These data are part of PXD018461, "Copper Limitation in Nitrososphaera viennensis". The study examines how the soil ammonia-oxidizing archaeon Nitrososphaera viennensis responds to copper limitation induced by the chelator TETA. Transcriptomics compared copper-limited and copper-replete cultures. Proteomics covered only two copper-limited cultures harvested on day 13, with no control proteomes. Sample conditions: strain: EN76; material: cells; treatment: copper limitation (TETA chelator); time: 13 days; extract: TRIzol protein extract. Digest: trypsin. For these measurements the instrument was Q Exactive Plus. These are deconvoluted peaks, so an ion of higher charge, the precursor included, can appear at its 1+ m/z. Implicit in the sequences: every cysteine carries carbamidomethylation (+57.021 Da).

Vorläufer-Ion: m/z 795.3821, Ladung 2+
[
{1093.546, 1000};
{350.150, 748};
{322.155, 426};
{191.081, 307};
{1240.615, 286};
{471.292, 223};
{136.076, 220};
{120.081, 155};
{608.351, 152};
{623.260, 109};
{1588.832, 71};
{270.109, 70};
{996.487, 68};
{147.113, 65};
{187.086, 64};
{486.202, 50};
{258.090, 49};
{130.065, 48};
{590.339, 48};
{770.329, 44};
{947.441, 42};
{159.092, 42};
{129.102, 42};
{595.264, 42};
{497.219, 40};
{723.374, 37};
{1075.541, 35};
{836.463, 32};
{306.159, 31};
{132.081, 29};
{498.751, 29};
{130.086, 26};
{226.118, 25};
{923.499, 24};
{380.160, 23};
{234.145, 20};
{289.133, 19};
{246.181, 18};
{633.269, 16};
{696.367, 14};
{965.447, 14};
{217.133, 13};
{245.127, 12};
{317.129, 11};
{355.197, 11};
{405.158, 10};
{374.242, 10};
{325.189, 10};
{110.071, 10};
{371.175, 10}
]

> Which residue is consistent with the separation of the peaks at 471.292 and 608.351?
Here the gap is 137.059, a match for histidine (H) with its residue mass of 137.059.

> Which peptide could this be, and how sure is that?
YWFPCIDHPQVK [99%]

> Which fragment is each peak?
mz,ion
1093.546,y9
350.150,b2
322.155,a2
1240.615,y10
471.292,y4
136.076,imm(Y)
120.081,imm(F)
608.351,y5
623.260,int. PCIDH
996.487,y8
147.113,y1
486.202,int. PCID
258.090,int. PC
159.092,imm(W)
129.102,y1-H2O
497.219,b3
723.374,y6
1075.541,y9-H2O
836.463,y7
498.751,y8 2+
130.086,y1-NH3
226.118,int. PQ
246.181,y2
217.133,int. FP-CO
245.127,int. FP
405.158,int. FPC
374.242,y3
325.189,int. PQV
110.071,imm(H)
371.175,int. PCI